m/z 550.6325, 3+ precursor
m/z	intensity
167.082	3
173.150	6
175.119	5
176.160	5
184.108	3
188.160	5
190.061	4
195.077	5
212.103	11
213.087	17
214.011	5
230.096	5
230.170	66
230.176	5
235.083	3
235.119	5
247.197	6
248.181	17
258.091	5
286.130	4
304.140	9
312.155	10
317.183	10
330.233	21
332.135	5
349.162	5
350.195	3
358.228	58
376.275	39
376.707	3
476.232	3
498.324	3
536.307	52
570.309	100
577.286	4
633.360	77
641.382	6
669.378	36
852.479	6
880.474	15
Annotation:
376.275  y1 +K(+229.16)
536.307  y2 +C(+57.02)
633.360  y3 +P
317.183  y3²⁺
358.228  b1 +(+229.16)-Q
570.309  b3 +PD
669.378  b4 +V
880.474  b6 +PN
330.233  a1
641.382  a4
852.479  a6
184.108  int(PN-CO)
212.103  int(PN)
213.087  int(PD)
230.096  int(PC(+57.02)-CO)
235.119  int(HP)
258.091  int(PC(+57.02))
312.155  int(PDV)
349.162  int(PNH)
230.170  whole tag
Likeliest peptide: (+229.16)-QPDVPNHPC(+57.02)K(+229.16)
How sure: confident
Molecular formula: C66[13C]8H118N18[15N]2O20S
Mass error: -0.3 ppm
Cleavages seen: 7 of 9
Protein match: Prolow-density lipoprotein receptor-related protein 1 (Lrp1, Q91ZX7)
Organism: Mus musculus
Order not shown by the fragments: P2-D3, P5-N6

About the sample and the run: The sample originates from Mus musculus. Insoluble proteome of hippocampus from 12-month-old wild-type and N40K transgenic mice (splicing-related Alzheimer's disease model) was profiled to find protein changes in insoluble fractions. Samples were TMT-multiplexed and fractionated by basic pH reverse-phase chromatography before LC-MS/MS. The sample: run type: fraction series; material: hippocampus; time: 12 months of age; extract: RIPA-insoluble fraction (8 M urea, 2% SDS); tmt mix: wild type and N40K transgenic; fraction: 36. Enzyme: trypsin. The instrument in this experiment was Q Exactive HF; ions were fragmented by HCD.